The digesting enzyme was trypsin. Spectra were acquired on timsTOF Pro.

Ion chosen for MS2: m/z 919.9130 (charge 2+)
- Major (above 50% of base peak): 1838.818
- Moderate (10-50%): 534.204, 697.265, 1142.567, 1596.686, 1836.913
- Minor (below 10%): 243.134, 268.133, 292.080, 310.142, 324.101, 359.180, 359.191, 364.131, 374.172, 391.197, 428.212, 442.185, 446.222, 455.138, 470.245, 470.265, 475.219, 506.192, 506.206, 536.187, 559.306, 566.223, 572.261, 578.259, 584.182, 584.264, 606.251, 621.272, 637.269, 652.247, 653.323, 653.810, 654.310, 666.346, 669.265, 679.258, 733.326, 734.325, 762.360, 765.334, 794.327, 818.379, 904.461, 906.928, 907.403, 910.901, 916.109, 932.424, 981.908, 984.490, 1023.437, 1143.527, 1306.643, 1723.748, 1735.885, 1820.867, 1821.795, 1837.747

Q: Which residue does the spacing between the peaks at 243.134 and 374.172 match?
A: That is a gap of 131.038, so it matches methionine (M) (residue mass 131.040).

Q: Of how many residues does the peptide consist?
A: It contains 16 residues.

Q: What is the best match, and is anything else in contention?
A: LEMC[Carbamidomethyl]YPLNGSDLSPDK
Estimated confidence: secure
Alternatives: none

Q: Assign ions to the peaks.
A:
243.134	b2
359.191	y3
374.172	b3
428.212	y4-H2O
446.222	y4
455.138	int. MC[Carbamidomethyl]Y
506.206	a4
534.204	b4
559.306	y5
584.182	int. EMC[Carbamidomethyl]Y
584.264	int. PLNGSD
653.323	y12²⁺
679.258	b5-H2O
697.265	b5
733.326	y13²⁺
794.327	b6
818.379	y8
907.403	b7
910.901	precursor-H2O²⁺
932.424	y9
1142.567	y11
1596.686	y14
1838.818	precursor